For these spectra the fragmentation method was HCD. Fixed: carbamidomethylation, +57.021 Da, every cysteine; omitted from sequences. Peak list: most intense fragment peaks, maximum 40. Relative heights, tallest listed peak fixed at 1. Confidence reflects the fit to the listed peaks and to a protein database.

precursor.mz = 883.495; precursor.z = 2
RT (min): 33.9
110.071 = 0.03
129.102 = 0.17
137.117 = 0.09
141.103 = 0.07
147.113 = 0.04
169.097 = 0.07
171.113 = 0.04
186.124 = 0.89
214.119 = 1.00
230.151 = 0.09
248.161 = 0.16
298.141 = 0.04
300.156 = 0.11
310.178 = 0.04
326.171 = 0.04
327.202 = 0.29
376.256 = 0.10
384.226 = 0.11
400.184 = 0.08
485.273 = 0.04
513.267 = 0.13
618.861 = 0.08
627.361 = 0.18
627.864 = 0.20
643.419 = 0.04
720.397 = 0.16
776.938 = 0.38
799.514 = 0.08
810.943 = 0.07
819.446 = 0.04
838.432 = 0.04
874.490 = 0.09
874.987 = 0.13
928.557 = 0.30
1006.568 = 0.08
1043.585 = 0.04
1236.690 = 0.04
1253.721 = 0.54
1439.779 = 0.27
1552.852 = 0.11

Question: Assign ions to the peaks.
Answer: 147.113 y1 +K, 248.161 y2 +T, 376.256 y3 +K, 643.419 y6 +GPI, 799.514 y7 +R, 928.557 y8 +E, 1043.585 y9 +D, 1253.721 y11 +PI, 627.361 y11²⁺, 1439.779 y13 +GE, 720.397 y13²⁺, 776.938 y14²⁺ +I, 214.119 b2 +NV, 327.202 b3 +I, 384.226 b4 +G, 513.267 b5 +E, 838.432 b8 +PID, 129.102 y1-H2O, 230.151 y2-H2O, 1236.690 y11-NH3, 310.178 b3-NH3, 186.124 a2, 485.273 a5, 874.490 precursor-H2O²⁺, 874.987 precursor-NH3²⁺, 171.113 internal-IG, 300.156 internal-IGE, 326.171 internal-PID, 627.864 y11²⁺ isotope

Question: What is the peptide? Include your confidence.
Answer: NVIGEPIDERGPIKTK
Confidence: 0.99